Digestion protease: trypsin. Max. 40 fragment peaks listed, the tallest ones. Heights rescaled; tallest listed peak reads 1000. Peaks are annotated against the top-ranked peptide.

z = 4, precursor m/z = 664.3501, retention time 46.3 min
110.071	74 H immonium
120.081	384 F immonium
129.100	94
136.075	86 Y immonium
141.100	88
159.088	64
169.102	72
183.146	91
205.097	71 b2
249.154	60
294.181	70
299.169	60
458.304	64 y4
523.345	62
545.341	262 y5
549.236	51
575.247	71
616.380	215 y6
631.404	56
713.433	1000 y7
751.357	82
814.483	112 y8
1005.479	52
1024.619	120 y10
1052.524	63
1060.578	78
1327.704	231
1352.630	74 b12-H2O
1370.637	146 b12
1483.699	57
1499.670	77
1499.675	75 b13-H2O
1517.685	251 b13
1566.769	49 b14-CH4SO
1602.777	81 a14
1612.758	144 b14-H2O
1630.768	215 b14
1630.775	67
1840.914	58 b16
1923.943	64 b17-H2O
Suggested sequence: FGTNTEYIHGIHM[Oxidation]LPLTPASGLIR (confidence 0.85); or anything else (confidence 0.15)
Formula: C120H188N32O34S | Precursor mass error: +1.0 ppm | Matched intensity: 70% | Precursor neutral mass: 2653.371 Da | Specificity: one end was not made by the enzyme